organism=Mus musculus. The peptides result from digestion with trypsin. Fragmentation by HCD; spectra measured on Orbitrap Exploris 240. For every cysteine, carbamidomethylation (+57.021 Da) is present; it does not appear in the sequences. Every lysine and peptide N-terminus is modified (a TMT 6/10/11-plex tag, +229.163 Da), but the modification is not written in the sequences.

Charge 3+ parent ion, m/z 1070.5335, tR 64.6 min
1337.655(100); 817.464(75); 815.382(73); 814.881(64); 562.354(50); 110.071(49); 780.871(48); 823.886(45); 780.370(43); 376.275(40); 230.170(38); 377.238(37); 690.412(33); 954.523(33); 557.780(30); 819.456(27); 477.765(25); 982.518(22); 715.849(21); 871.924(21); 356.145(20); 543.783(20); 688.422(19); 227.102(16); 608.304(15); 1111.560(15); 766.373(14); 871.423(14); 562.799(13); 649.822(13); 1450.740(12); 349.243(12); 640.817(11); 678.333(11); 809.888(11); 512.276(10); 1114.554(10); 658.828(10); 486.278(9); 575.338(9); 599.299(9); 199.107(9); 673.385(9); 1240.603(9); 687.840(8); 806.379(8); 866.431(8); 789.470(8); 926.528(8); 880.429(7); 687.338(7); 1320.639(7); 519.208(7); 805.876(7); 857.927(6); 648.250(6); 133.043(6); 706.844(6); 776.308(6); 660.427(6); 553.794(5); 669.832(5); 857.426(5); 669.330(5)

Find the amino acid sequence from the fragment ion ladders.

Precursor m/z = 1070.5335, charge = 3+, neutral mass = 3208.579 Da.

With water plus a proton (19.018) as the starting point, the y ladder from the C-terminus reads:
y1 376.275: +357.257 = K(+229.16)
y2 562.354: +186.079 = W
y3 690.412: +128.058 = Q
y4 819.456: +129.044 = E
y5 982.518: +163.062 = Y
y6 1111.560: +129.042 = E
y7 1240.603: +129.043 = E
y8 1337.655: +97.052 = P
y9 1450.740: +113.085 = L/I
Last y -> MH+ (whole peptide): 1758.85 = an unassigned stretch

Start at 1.007 (a proton) and follow the b series from the N-terminus:
b1 377.238: +376.231 = F with the terminal +229.16
b3 575.338: +198.100 = a gap that may be P + T (this step gives no order)
b4 688.422: +113.084 = L/I
b5 817.464: +129.042 = E
b6 954.523: +137.059 = H
b7 1114.554: +160.031 = C(+57.02)

b 1114.554 plus y 1450.740 differs from the neutral mass plus two protons by 645.30 = an unassigned stretch

The steps fix F[gap 198.100]LEHC[gap 645.30]LPEEYEQWK, where a mass stands for residues that they leave open. Leu and Ile weigh the same, so both are written L.

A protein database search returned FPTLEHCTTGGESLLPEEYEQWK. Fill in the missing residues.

198.100: PT, 198.100 by calculation
645.30: TTGGESL, 645.297 by calculation
The peptide's calculated mass is 3208.579 Da.

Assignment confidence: 99%
Explained peaks: H immonium (110.071), C(cam) immonium (133.043), int(PT) (199.107), int(PE) (227.102), tag ion (230.170), a1+ (349.243), int(PEE) (356.145), y1+ (376.275), b1+ (377.238), b6++ (477.765), int(PEEY) (519.208), b7++ (557.780), y2+ (562.354), b3+ (575.338), b8-H2O++ (599.299), b8++ (608.304), int(PEEYE) (648.250), b9-H2O++ (649.822), b9++ (658.828), a4+ (660.427), y8++ (669.330), y8++ iso1 (669.832), y3-NH3+ (673.385), b10-H2O++ (678.333), b10++ (687.338), b10++ iso1 (687.840), b4+ (688.422), y3+ (690.412), b11-H2O++ (706.844), b11++ (715.849), int(PEEYEQ) (776.308), b12++ (780.370), b12++ iso1 (780.871), a5+ (789.470), b13-H2O++ (814.881), b13-H2O++ iso1 (815.382), b5+ (817.464), y4+ (819.456), b13++ (823.886), b14-H2O++ (871.423), b14-H2O++ iso1 (871.924), b14++ (880.429), a6+ (926.528), b6+ (954.523), y5+ (982.518), y6+ (1111.560), b7+ (1114.554), y7+ (1240.603), y8-NH3+ (1320.639), y8+ (1337.655), y9+ (1450.740)